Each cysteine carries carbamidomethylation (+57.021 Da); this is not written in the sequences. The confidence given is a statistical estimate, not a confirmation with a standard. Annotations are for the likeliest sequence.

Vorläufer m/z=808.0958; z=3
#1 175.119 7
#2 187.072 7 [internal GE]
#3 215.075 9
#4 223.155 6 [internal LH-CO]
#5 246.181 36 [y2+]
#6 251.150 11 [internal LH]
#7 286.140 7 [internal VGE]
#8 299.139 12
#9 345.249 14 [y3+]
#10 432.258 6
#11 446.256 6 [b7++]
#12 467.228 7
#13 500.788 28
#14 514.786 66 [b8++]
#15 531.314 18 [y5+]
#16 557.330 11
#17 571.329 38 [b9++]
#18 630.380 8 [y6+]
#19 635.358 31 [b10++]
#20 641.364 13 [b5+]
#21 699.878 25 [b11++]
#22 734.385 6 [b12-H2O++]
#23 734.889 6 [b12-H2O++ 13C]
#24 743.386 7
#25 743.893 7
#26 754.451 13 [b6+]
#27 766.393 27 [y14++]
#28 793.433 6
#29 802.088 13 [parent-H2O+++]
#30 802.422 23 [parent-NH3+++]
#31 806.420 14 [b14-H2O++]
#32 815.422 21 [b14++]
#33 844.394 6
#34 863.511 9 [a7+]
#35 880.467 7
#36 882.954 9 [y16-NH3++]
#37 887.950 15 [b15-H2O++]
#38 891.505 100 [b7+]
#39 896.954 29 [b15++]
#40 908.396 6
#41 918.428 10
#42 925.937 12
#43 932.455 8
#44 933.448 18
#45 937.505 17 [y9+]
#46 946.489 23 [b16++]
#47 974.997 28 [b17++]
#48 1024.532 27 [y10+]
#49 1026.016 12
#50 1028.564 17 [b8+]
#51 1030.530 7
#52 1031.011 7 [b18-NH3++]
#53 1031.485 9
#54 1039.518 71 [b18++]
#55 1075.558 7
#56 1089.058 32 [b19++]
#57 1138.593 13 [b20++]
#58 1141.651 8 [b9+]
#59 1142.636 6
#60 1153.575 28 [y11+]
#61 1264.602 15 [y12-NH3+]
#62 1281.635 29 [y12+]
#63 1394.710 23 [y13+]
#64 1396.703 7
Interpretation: LLREELHHLQESGSYVGEVVK, probability 99%
Mods: none
Molecular formula: C107H172N30O34
Monoisotopic mass: 2421.2652 Da
Share of listed intensity explained: 81%
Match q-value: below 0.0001
Neutral mass: 2421.266 Da

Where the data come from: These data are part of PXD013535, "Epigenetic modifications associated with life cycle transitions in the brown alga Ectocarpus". The sample under study is from Ectocarpus siliculosus. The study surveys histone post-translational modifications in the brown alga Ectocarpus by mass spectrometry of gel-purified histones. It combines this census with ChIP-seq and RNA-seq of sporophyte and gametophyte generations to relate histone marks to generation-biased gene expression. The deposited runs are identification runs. Sample conditions: strain: Ec32; material: histones from isolated nuclei; extract: acid-extracted histones, SDS-PAGE gel band, protease digest. Enzymatic digestion was performed using trypsin. Instrument used: Q Exactive HF-X. Fragmentation used: HCD.